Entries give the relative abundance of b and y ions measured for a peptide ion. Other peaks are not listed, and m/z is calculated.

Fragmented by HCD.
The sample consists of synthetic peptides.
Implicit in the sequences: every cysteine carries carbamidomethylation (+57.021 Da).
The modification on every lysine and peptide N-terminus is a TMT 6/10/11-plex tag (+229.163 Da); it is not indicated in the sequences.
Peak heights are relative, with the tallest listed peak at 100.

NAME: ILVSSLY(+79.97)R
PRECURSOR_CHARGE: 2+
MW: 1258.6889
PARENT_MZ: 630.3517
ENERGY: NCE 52
MZ	Abundance	label
175.119	92	y1
343.254	100	b1
418.149	13	y2
456.338	84	b2
531.233	4	y3
555.407	35	b3
618.265	7	y4
642.439	25	b4
705.297	7	y5
729.471	6	b5
804.365	4	y6
917.449	4	y7
//

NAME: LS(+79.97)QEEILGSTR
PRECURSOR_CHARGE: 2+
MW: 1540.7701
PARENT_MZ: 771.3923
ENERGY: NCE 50
MZ	Abundance	label
175.119	100	y1
276.167	20	y2
343.254	57	b1
363.199	9	y3
420.220	21	y4
533.304	16	y5
646.388	18	y6
767.354	4	b4
775.431	9	y7
904.473	3	y8
1032.532	3	y9
//

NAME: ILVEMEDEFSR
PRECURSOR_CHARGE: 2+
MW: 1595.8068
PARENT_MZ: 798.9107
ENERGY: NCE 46
MZ	Abundance	label
175.119	71	y1
262.151	17	y2
343.254	100	b1
409.219	39	y3
456.338	78	b2
538.262	66	y4
555.407	42	b3
653.289	15	y5
684.449	59	b4
782.332	4	y6
815.490	12	b5
913.372	14	y7
944.532	5	b6
1042.415	6	y8
1059.559	15	b7
1141.483	7	y9
1188.602	2	b8
1254.567	5	y10
//

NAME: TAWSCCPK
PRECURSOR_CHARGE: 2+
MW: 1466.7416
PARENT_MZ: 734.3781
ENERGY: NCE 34
MZ	Abundance	label
331.218	66	b1
376.276	63	y1
402.255	63	b2
473.328	100	y2
588.334	34	b3
633.359	28	y3
675.366	20	b4
793.390	29	y4
835.397	16	b5
880.422	61	y5
995.428	20	b6
1066.501	29	y6
1137.538	31	y7
//

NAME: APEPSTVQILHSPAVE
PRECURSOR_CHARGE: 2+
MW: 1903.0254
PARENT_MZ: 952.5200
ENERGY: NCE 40
MZ	Abundance	label
148.060	10	y1
247.129	28	y2
301.207	85	b1
318.166	4	y3
415.219	33	y4
502.251	10	y5
527.303	100	b3
624.355	3	b4
639.310	5	y6
701.898	2	b11(2+)
711.387	23	b5
745.414	4	b12(2+)
793.941	2	b13(2+)
812.435	60	b6
865.478	2	y8
911.504	48	b7
1039.562	90	b8
1152.646	37	b9
1265.730	20	b10
//

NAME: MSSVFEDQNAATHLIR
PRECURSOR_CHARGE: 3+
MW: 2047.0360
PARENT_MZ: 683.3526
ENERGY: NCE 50
MZ	Abundance	label
175.119	37	y1
269.677	5	y4(2+)
288.203	9	y2
361.211	32	b1
401.287	13	y3
448.243	44	b2
535.275	100	b3
538.346	8	y4
634.343	41	b4
639.394	6	y5
710.431	5	y6
781.412	10	b5
895.511	2	y8
910.454	2	b6
1025.481	3	b7
//

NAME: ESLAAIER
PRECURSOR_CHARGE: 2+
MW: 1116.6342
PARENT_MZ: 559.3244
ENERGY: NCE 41
MZ	Abundance	label
175.119	71	y1
304.162	6	y2
359.213	16	b1
417.246	4	y3
446.245	18	b2
488.283	4	y4
559.320	100	y5
630.366	59	b4
672.404	4	y6
701.403	60	b5
759.436	18	y7
814.487	8	b6
943.530	6	b7
//

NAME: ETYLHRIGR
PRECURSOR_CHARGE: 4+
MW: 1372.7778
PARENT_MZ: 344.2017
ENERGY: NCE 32
MZ	Abundance	label
175.119	22	y1
213.466	6	y5(3+)
232.140	8	y2
251.166	7	y4(2+)
319.696	100	y5(2+)
345.224	29	y3
359.213	65	b1
376.238	91	y6(2+)
457.770	19	y7(2+)
460.260	77	b2
501.326	3	y4
623.324	17	b3
638.385	2	y5
//